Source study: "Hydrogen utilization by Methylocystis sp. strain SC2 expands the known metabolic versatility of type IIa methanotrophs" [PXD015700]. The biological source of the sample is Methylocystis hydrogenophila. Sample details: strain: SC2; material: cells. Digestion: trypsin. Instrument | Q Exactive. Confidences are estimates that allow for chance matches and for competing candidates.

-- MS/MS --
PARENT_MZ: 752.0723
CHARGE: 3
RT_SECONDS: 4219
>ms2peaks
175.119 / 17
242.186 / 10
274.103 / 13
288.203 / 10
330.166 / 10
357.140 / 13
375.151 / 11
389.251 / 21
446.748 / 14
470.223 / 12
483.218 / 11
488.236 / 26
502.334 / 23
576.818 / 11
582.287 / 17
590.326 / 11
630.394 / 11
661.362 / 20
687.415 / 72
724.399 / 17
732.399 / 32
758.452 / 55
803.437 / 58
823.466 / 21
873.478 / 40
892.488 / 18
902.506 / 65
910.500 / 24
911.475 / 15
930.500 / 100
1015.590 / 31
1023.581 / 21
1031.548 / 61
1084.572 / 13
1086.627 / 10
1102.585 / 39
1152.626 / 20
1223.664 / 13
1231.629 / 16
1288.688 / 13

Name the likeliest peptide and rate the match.
KLPEGAQVSLEATGDAGQLTLR (confident, 99%)

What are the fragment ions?
y1 at 175.119, y2 at 288.203, y3 at 389.251, y4 at 502.334, y5 at 630.394, y6 at 687.415, y7 at 758.452, y8 at 873.478, y9 at 930.500, y10 at 1031.548, y11 at 1102.585, y12 at 1231.629, b2 at 242.186, b7 at 724.399, b8 at 823.466, b9 at 910.500, b10 at 1023.581, b11 at 1152.626, b11(2+) at 576.818, b12 at 1223.664, y11-H2O at 1084.572, b9-H2O at 892.488, b9-H2O(2+) at 446.748, internal-TGD at 274.103, internal-PEGAQ at 483.218, internal-PEGAQV at 582.287
Likely co-fragmented peptide: ITDSAIVAAATLSNR/2 at m/z 751.91, with b3 at 330.166, b5 at 488.236, y5 at 590.326, y6 at 661.362, y7 at 732.399, y8 at 803.437, y9 at 902.506, y10 at 1015.590, y11 at 1086.627, y13 at 1288.688